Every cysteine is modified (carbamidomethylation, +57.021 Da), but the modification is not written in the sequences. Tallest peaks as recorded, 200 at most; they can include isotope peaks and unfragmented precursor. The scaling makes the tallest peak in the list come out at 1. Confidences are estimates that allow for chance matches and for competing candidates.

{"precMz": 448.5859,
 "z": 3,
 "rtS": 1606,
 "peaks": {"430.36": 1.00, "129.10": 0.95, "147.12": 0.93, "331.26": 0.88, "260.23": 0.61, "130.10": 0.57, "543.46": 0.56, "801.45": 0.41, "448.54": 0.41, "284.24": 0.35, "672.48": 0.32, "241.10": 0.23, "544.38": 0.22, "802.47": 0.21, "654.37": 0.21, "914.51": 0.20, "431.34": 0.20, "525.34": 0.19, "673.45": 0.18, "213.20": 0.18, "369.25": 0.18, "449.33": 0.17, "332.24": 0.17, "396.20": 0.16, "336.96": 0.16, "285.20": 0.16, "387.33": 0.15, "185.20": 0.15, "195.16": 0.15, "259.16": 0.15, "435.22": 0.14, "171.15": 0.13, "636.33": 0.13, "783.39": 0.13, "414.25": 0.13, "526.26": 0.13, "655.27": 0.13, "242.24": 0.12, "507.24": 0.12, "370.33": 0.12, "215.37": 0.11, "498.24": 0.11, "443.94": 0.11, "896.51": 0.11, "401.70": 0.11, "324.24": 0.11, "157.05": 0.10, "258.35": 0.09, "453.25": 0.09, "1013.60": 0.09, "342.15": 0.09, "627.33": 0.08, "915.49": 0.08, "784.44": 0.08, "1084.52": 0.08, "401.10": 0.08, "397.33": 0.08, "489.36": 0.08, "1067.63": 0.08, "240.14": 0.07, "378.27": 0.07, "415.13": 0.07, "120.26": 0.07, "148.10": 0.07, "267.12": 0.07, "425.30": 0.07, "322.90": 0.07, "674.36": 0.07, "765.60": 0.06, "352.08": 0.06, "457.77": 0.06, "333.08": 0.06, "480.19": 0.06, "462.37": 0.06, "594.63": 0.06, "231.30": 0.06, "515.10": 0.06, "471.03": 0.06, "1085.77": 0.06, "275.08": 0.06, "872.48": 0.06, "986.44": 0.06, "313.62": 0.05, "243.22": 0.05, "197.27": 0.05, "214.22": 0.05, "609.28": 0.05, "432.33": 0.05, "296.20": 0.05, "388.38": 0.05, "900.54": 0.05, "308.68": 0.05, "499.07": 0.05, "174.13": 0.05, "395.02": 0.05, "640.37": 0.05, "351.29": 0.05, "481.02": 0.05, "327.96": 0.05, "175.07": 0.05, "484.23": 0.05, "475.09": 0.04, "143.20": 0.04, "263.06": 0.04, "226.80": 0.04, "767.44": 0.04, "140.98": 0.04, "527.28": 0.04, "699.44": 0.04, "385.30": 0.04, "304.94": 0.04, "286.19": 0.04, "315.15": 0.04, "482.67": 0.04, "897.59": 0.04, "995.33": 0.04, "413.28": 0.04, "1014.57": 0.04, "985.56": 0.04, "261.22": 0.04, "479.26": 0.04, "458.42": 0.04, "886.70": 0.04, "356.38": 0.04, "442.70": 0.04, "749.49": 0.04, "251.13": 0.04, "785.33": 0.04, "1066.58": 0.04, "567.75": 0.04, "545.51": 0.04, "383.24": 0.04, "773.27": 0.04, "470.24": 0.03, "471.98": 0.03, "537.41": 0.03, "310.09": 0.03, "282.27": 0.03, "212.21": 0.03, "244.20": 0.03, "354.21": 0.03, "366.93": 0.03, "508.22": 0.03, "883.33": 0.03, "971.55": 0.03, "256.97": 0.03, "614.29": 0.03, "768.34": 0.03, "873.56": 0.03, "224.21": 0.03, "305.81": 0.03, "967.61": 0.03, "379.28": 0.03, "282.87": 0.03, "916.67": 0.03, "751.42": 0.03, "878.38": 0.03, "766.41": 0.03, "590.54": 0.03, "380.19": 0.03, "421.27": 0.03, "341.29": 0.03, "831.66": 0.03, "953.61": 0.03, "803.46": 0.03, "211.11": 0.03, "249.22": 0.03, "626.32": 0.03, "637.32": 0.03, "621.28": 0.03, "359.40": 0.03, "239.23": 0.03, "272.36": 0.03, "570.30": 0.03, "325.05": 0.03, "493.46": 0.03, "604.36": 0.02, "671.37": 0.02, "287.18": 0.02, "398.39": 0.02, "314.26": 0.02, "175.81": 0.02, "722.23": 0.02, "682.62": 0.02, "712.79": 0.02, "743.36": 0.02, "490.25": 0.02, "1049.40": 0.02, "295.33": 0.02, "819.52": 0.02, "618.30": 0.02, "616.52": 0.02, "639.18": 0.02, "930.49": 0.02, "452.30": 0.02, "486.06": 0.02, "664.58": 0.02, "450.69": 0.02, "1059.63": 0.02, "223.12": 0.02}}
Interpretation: [Formyl]-KKEEEELVALK [0.40] / K[Formyl]KEEEELVALK [0.35]
Localization is not certain.
Neutral mass: 1342.736 Da
Ions assigned (top candidate): 129.10 a1 or y1-H2O, 147.12 y1, 260.23 y2, 331.26 y3, 336.96 y6²⁺ or b5²⁺, 396.20 b3-H2O, 414.25 b3, 430.36 y4, 431.34 y4 M+1, 507.24 b8²⁺, 525.34 b4-H2O, 543.46 y5, 544.38 y5 M+1, 654.37 b5-H2O, 672.48 y6, 673.45 y6 M+1, 783.39 b6-H2O, 784.44 b6-H2O M+1, 801.45 b6 or y7, 896.51 b7-H2O, 897.59 b7-H2O M+1, 914.51 b7, 915.49 b7 M+1, 1013.60 b8, 1014.57 b8 M+1, 1059.63 y9

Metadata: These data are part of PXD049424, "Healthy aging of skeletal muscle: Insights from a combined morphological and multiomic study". Sample organism: Homo sapiens. Cleavage enzyme: trypsin. Fragmentation was carried out by HCD, with Orbitrap Fusion Lumos as the instrument. Fragment m/z values are accurate only to about 0.5.